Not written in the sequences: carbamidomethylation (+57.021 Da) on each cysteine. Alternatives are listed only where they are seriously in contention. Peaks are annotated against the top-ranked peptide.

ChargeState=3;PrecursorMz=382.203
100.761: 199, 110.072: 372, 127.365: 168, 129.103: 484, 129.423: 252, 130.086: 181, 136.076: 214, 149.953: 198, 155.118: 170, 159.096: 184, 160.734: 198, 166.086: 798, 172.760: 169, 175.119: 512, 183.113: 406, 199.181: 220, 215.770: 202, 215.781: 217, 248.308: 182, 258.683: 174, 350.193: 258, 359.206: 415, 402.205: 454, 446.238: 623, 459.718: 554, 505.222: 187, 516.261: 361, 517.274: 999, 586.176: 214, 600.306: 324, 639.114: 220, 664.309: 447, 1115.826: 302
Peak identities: 175.119 y_1, 359.206 y_3, 446.238 y_4, 402.205 y_7^2+, 459.718 y_8^2+, 516.261 y_9^2+, 350.193 b_6^2+, 199.181 a_2
Candidate sequences:
#1 LLDNDKSPSR | 99%
Modifications: none | Molecular formula: C47H81N15O18 | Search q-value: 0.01

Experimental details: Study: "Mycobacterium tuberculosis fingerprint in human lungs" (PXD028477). Species listed for the study: Homo sapiens and Mycobacterium tuberculosis H37Rv. Sample conditions: material: exhaled breath condensate; extract: total protein, trypsin digest. Proteins were cut into peptides with trypsin. Data were collected on Q Exactive HF-X.